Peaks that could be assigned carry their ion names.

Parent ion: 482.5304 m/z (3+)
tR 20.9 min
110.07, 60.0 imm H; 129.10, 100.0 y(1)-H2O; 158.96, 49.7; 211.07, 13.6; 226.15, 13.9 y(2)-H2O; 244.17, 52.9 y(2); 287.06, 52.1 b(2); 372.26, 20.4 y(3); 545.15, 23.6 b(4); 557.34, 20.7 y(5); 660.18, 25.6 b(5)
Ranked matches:
1. HC[Methylthio]EEDNDGQKPK | firm, 99%
Modifications: methylthio (MMTS) blocking on C2; Molecular formula: C56H88N18O23S2; Calculated mass: 1444.5711 Da; Precursor mass error: -1.2 ppm; Protein: Myo-inositol transporter 2 (ITR2, P30606); Organism: Saccharomyces cerevisiae

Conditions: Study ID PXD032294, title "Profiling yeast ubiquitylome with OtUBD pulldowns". This sample is of Saccharomyces cerevisiae origin. The sample: material: whole cell lysate, affinity pulldown eluate; medium: YPD; time: mid-exponential phase. The digesting enzyme was trypsin. Which instrument? Q Exactive.